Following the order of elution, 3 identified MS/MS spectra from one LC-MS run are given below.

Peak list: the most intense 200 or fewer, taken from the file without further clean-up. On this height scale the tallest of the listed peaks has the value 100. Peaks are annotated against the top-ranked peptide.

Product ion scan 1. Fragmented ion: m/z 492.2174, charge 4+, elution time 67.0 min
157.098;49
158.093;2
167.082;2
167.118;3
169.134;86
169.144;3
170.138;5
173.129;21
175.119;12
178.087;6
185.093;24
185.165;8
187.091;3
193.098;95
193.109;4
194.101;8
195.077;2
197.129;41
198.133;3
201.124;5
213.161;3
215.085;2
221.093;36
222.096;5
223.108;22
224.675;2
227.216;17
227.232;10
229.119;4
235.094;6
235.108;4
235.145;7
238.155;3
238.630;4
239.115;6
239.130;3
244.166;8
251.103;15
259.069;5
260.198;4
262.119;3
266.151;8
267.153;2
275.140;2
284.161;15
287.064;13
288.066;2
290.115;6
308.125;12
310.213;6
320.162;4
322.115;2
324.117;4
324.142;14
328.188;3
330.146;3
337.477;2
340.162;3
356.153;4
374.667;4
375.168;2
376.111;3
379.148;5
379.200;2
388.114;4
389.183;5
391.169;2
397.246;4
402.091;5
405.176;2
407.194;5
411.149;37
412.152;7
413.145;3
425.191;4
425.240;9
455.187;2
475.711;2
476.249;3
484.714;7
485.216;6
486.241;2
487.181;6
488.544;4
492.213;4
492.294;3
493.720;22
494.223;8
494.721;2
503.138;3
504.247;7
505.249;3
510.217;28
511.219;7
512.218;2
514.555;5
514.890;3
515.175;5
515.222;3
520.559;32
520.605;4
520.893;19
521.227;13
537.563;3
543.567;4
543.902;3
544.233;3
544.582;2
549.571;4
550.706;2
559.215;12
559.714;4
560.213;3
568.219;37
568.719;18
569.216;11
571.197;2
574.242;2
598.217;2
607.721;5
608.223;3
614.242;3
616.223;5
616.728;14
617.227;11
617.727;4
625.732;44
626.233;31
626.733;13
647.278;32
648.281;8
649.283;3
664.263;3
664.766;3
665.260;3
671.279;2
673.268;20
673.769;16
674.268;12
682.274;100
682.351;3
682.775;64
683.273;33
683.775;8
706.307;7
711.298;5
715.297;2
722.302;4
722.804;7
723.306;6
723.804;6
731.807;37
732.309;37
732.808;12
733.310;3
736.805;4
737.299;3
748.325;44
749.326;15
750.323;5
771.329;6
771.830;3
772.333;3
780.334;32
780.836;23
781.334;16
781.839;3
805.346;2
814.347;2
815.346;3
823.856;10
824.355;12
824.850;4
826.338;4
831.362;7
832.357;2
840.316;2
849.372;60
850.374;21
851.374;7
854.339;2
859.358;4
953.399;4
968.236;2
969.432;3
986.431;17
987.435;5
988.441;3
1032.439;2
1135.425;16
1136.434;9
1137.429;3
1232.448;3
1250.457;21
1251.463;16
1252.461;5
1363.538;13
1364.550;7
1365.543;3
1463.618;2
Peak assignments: 157.098 -> b2, 158.093 -> y1-17, 167.082 -> int(SP-18), 169.134 -> int(PV-28), 170.138 -> int(PV-28)+i, 175.119 -> y1, 185.093 -> int(SP), 185.165 -> int(VL-28), 193.098 -> int(GY-28), 194.101 -> int(GY-28)+i, 197.129 -> int(PV), 198.133 -> int(PV)+i, 201.124 -> int(LD-28), 213.161 -> int(VL), 221.093 -> int(GY), 222.096 -> int(GY)+i, 223.108 -> int(YS-28), 229.119 -> int(LD), 239.115 -> int(HT), 251.103 -> int(YS), 259.069 -> int(C[+45.9877]H-28), 266.151 -> int(SPV-18), 267.153 -> int(SPV-18)+i, 284.161 -> int(SPV), 287.064 -> int(C[+45.9877]H), 288.066 -> int(C[+45.9877]H)+i, 290.115 -> int(GYS-18), 308.125 -> int(GYS), 310.213 -> int(PVL), 320.162 -> b3, 324.117 -> y2, 324.142 -> y5^2, 328.188 -> int(VLD), 340.162 -> int(HTT), 374.667 -> y6^2, 375.168 -> y6^2+i, 379.148 -> y9^3, 379.200 -> a4, 388.114 -> int(C[+45.9877]HT), 389.183 -> b4-18, 397.246 -> int(SPVL), 402.091 -> int(DC[+45.9877]H), 405.176 -> int(GYSP), 407.194 -> b4, 411.149 -> y3, 412.152 -> y3+i, 425.191 -> y7^2, 425.240 -> int(PVLD), 455.187 -> y11^3, 476.249 -> a5, 484.714 -> y8-18^2, 485.216 -> y8-18^2+i, 486.241 -> b5-18, 503.138 -> int(DC[+45.9877]HT), 504.247 -> b5, 505.249 -> b5+i, 510.217 -> y4, 511.219 -> y4+i, 512.218 -> y4+2i, 515.175 -> int(LDC[+45.9877]H), 520.559 -> y13^3, 520.893 -> y13^3+i, 521.227 -> y13^3+2i, 549.571 -> y14^3, 559.215 -> y9-18^2, 559.714 -> y9-18^2+i, 560.213 -> y9-18^2+2i, 568.219 -> y9^2, 568.719 -> y9^2+i, 569.216 -> y9^2+2i, 574.242 -> int(PVLDC[+45.9877]), 616.728 -> y10-18^2, 617.227 -> y10-18^2+i, 617.727 -> y10-18^2+2i, 625.732 -> y10^2, 626.233 -> y10^2+i, 626.733 -> y10^2+2i, 647.278 -> y5, 648.281 -> y5+i, 649.283 -> y5+2i, 673.268 -> y11-18^2, 673.769 -> y11-18^2+i, 674.268 -> y11-18^2+2i, 682.274 -> y11^2, 682.775 -> y11^2+i, 683.273 -> y11^2+2i, 683.775 -> y11^2+3i, 711.298 -> int(PVLDC[+45.9877]H), 722.804 -> y12-18^2, 723.306 -> y12-18^2+i, 723.804 -> y12-18^2+2i, 731.807 -> y12^2, 732.309 -> y12^2+i, 732.808 -> y12^2+2i, 733.310 -> y12^2+3i, 748.325 -> y6, 749.326 -> y6+i, 750.323 -> y6+2i, 771.329 -> y13-18^2, 771.830 -> y13-18^2+i, 772.333 -> y13-18^2+2i, 780.334 -> y13^2, 780.836 -> y13^2+i, 781.334 -> y13^2+2i, 781.839 -> y13^2+3i, 823.856 -> y14^2, 824.355 -> y14^2+i, 824.850 -> y14^2+2i, 831.362 -> y7-18, 849.372 -> y7, 850.374 -> y7+i, 851.374 -> y7+2i, 986.431 -> y8, 987.435 -> y8+i, 988.441 -> y8+2i, 1135.425 -> y9, 1136.434 -> y9+i, 1137.429 -> y9+2i, 1232.448 -> y10-18, 1250.457 -> y10, 1251.463 -> y10+i, 1252.461 -> y10+2i, 1363.538 -> y11, 1364.550 -> y11+i, 1365.543 -> y11+2i
Candidate: VGYSPVLDC[+45.9877]HTTHVSC[+45.9877]R
Posterior probability: 90%

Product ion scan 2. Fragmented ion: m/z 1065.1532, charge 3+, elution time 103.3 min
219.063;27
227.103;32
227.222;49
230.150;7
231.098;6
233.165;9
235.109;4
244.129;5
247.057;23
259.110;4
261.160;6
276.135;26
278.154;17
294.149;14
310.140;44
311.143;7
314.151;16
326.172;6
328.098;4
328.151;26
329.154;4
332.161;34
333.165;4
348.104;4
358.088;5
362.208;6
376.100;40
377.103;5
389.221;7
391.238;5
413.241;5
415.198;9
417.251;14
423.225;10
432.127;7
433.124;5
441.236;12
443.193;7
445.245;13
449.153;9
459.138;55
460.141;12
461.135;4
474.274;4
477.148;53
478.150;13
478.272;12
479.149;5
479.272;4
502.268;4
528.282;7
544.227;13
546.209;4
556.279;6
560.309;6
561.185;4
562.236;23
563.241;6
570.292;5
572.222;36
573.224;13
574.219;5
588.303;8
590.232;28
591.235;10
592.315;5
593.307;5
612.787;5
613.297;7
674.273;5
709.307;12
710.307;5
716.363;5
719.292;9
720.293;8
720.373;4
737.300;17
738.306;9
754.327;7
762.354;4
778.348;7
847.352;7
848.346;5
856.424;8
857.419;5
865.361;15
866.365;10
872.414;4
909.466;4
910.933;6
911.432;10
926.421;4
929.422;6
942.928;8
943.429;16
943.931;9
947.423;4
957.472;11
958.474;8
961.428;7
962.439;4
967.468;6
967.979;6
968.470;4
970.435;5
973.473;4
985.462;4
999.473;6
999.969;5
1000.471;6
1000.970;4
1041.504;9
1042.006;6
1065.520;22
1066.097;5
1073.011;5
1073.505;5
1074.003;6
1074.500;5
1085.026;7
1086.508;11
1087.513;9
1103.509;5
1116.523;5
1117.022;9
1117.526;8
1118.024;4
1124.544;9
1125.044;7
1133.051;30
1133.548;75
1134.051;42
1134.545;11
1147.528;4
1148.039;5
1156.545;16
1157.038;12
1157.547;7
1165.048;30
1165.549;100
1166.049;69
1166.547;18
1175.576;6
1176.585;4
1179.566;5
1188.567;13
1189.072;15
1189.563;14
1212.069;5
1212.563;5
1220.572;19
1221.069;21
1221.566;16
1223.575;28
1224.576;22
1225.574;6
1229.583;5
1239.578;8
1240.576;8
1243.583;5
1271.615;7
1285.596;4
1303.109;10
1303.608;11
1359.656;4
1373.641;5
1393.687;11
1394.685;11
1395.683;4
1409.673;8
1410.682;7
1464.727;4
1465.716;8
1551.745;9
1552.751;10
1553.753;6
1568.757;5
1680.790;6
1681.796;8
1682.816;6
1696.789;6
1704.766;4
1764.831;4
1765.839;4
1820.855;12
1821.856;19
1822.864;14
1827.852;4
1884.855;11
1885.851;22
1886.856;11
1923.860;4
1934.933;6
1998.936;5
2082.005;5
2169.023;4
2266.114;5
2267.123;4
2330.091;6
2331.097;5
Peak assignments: 219.063 -> a2, 247.057 -> b2, 278.154 -> y2, 310.140 -> int(PET-18), 311.143 -> int(PET-18)+i, 314.151 -> int(PSF-18), 328.151 -> int(PET), 329.154 -> int(PET)+i, 332.161 -> int(PSF), 333.165 -> int(PSF)+i, 348.104 -> a3, 358.088 -> b3-18, 362.208 -> int(TLF), 376.100 -> b3, 377.103 -> b3+i, 389.221 -> int(LFQ), 391.238 -> y3, 441.236 -> int(PETL), 445.245 -> int(PSFI), 449.153 -> a4, 459.138 -> b4-18, 460.141 -> b4-18+i, 477.148 -> b4, 478.150 -> b4+i, 478.272 -> y4, 479.272 -> y4+i, 502.268 -> int(PSFIG), 562.236 -> a5, 563.241 -> a5+i, 572.222 -> b5-18, 573.224 -> b5-18+i, 588.303 -> int(PETLF), 590.232 -> b5, 591.235 -> b5+i, 592.315 -> y5, 709.307 -> a6, 710.307 -> a6+i, 716.363 -> int(PETLFQ), 719.292 -> b6-18, 720.293 -> b6-18+i, 737.300 -> b6, 738.306 -> b6+i, 847.352 -> b7-18, 856.424 -> y7, 865.361 -> b7, 866.365 -> b7+i, 910.933 -> y17-64^2, 911.432 -> y17-64^2+i, 942.928 -> y17^2, 943.429 -> y17^2+i, 943.931 -> y17^2+2i, 957.472 -> y8, 958.474 -> y8+i, 967.468 -> y18-64^2, 999.473 -> y18^2, 999.969 -> y18^2+i, 1000.471 -> y18^2+2i, 1000.970 -> y18^2+3i, 1073.011 -> y19^2, 1073.505 -> y19^2+i, 1074.003 -> y19^2+2i, 1074.500 -> y19^2+3i, 1086.508 -> y9, 1087.513 -> y9+i, 1116.523 -> y20^2, 1117.022 -> y20^2+i, 1117.526 -> y20^2+2i, 1118.024 -> y20^2+3i, 1133.051 -> y21-64^2, 1133.548 -> y21-64^2+i, 1134.051 -> y21-64^2+2i, 1134.545 -> y21-64^2+3i, 1165.048 -> y21^2, 1220.572 -> y22-17^2, 1221.069 -> y22-17^2+i, 1221.566 -> y22-17^2+2i, 1223.575 -> y10, 1224.576 -> y10+i, 1225.574 -> y10+2i, 1393.687 -> y12, 1394.685 -> y12+i, 1395.683 -> y12+2i, 1409.673 -> y25^2, 1464.727 -> y13, 1551.745 -> y14, 1552.751 -> y14+i, 1553.753 -> y14+2i, 1680.790 -> y15, 1681.796 -> y15+i, 1820.855 -> y17-64, 1821.856 -> y17-64+i, 1822.864 -> y17-64+2i, 1884.855 -> y17, 1885.851 -> y17+i, 1886.856 -> y17+2i
Candidate: C[+45.9877]PETLFQPSFIGM[+15.9949]ESAGIHETTYNSIMK
Posterior probability: 90%

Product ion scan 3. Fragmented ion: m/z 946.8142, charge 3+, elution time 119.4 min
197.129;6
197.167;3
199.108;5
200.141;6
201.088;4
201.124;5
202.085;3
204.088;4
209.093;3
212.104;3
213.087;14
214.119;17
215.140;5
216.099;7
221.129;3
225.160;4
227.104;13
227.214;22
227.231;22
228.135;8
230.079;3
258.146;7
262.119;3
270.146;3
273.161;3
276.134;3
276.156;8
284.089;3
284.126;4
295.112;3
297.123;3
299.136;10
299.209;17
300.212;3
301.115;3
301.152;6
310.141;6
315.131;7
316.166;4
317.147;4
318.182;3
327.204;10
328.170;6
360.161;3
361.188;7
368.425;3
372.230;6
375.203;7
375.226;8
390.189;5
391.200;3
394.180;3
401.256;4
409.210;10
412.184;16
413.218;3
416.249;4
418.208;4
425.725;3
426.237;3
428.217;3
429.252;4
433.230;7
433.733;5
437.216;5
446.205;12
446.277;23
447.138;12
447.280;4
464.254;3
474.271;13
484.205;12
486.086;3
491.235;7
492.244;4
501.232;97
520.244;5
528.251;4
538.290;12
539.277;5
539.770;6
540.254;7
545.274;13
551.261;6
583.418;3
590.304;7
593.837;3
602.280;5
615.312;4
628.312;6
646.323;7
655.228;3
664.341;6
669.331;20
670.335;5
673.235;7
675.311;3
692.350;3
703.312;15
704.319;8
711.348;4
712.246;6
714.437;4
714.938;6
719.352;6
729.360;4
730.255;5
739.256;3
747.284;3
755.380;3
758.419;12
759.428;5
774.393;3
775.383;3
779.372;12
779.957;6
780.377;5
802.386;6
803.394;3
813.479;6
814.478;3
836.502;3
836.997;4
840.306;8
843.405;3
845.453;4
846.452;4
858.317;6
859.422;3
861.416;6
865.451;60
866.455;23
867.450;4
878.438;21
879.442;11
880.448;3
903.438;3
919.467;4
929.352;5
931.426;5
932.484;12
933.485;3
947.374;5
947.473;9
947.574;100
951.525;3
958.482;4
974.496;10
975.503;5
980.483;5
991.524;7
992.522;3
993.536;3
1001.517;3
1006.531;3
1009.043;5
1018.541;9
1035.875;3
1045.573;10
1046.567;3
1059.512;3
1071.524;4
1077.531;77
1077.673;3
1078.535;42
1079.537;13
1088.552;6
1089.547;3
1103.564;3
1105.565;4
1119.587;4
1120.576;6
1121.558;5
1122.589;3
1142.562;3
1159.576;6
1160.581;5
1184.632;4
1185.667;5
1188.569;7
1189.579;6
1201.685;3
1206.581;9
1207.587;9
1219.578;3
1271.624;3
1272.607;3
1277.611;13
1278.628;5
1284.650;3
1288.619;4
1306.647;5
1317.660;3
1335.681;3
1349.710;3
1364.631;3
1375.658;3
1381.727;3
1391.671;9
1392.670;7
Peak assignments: 214.119 -> b3, 258.146 -> y2-18, 276.156 -> y2, 297.123 -> int(NAE-18), 299.136 -> int(PSN), 299.209 -> a4, 300.212 -> a4+i, 310.141 -> int(PDP), 315.131 -> int(NAE), 317.147 -> int(TTN), 318.182 -> int(GLF), 327.204 -> b4, 328.170 -> int(PVM), 361.188 -> int(NFV), 375.226 -> y3, 394.180 -> int(VMY), 409.210 -> int(PDPV), 412.184 -> int(NAEP), 413.218 -> int(NLNA), 428.217 -> int(LNAE), 433.230 -> y7^2, 433.733 -> y7^2+i, 446.205 -> int(FPSN), 446.277 -> a5, 447.280 -> a5+i, 474.271 -> b5, 491.235 -> int(PVMY), 538.290 -> y4, 539.277 -> y9^2, 540.254 -> int(PDPVM), 545.274 -> int(PSNFV), 590.304 -> int(PVMYV), 646.323 -> int(PSNFVT), 669.331 -> y5, 670.335 -> y5+i, 703.312 -> int(PDPVMY), 704.319 -> int(PDPVMY)+i, 719.352 -> int(PVMYVE), 755.380 -> b8-17, 865.451 -> y7, 866.455 -> y7+i, 919.467 -> b9, 980.483 -> y8, 1001.517 -> b10-17, 1018.541 -> b10, 1059.512 -> y9-18, 1077.531 -> y9, 1078.535 -> y9+i, 1079.537 -> y9+2i, 1119.587 -> b11, 1188.569 -> y10-18, 1189.579 -> y10-18+i, 1206.581 -> y10, 1207.587 -> y10+i, 1277.611 -> y11, 1317.660 -> b13-17, 1391.671 -> y12, 1392.670 -> y12+i
Candidate: GVGLFPSNFVTTNLNAEPDPVMYVEK
Posterior probability: 90%
Modifications: none
Share of listed intensity explained: 41%

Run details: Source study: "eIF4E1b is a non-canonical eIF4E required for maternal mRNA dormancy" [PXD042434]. Organism(s): Danio rerio. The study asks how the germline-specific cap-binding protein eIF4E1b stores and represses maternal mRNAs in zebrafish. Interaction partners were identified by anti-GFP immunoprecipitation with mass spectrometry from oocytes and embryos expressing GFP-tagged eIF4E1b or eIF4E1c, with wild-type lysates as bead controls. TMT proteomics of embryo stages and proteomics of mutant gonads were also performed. Peptides were produced with trypsin as the protease. Fragmentation method: HCD.